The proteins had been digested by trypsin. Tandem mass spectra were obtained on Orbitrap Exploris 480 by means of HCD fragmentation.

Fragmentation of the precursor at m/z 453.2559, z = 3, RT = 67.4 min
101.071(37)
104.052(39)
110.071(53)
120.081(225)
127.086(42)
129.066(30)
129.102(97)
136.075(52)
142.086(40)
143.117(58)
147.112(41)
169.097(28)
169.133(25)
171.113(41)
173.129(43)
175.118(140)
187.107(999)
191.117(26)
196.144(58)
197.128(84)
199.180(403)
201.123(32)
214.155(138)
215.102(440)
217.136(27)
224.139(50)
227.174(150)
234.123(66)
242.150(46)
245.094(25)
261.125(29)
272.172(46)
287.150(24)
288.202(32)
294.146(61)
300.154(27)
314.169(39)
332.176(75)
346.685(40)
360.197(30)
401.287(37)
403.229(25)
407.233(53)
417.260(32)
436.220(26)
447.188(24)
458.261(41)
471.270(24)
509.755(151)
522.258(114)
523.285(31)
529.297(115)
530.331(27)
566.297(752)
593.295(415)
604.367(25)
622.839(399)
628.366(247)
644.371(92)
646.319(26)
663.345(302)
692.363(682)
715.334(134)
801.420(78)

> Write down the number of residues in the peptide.
The peptide is 11 residues long.

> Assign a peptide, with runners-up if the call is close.
ILLFRPEENAR
Est. probability: 99%

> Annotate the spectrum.
566.297 (y9++) | 199.180 (a2) | 622.839 (y10++) | 120.081 (Imm-F) | 509.755 (y8++) | 227.174 (b2) | 175.118 (y1) | 715.334 (y6) | 417.260 (internal LFR) | 360.197 (y3) | 436.220 (y7++)
Likely interfering peptide: DVVADLM[Oxidation]K, charge 2, m/z 453.73; its peaks: 147.112 (y1) | 215.102 (b2) | 294.146 (y2) | 314.169 (b3) | 407.233 (y3) | 522.258 (y4) | 593.295 (y5) | 692.363 (y6)